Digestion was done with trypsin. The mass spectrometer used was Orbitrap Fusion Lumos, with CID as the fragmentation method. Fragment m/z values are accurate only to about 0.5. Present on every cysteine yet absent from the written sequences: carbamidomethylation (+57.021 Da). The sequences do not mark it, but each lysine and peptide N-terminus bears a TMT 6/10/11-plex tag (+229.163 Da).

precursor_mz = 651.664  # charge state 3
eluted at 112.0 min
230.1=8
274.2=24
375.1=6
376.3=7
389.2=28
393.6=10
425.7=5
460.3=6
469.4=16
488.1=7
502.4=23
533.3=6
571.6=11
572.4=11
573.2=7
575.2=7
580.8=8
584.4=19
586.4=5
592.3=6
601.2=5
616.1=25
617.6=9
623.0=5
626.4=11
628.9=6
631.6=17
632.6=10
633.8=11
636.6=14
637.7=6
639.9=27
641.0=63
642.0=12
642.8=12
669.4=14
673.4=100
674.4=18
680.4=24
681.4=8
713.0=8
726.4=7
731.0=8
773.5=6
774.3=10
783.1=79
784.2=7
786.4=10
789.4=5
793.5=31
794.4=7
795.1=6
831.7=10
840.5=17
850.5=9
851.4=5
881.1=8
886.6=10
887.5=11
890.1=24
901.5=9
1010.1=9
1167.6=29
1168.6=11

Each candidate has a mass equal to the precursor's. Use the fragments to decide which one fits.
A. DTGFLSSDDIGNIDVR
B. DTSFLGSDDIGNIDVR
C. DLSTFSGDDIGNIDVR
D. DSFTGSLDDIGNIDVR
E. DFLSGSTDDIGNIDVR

B. How many b and y ions does each candidate match? 10 for A, 15 for B, 11 for C, 11 for D and 12 for E.

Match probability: 99%
Peaks accounted for:
* 274.2 = y2
* 389.2 = y3
* 502.4 = y4
* 673.4 = y6
* 786.4 = y7
* 901.5 = y8
* 580.8 = y11^2+
* 533.3 = b3
* 680.4 = b4
* 793.5 = b5
* 850.5 = b6
* 469.4 = b7^2+
* 1167.6 = b9
* 584.4 = b9^2+
* 641.0 = b10^2+
* 669.4 = b11^2+
* 726.4 = b12^2+
* 783.1 = b13^2+
* 840.5 = b14^2+
* 890.1 = b15^2+
* 881.1 = b15-H2O^2+
* 674.4 = y6 M+1
* 681.4 = b4 M+1
* 794.4 = b5 M+1
* 851.4 = b6 M+1
* 1168.6 = b9 M+1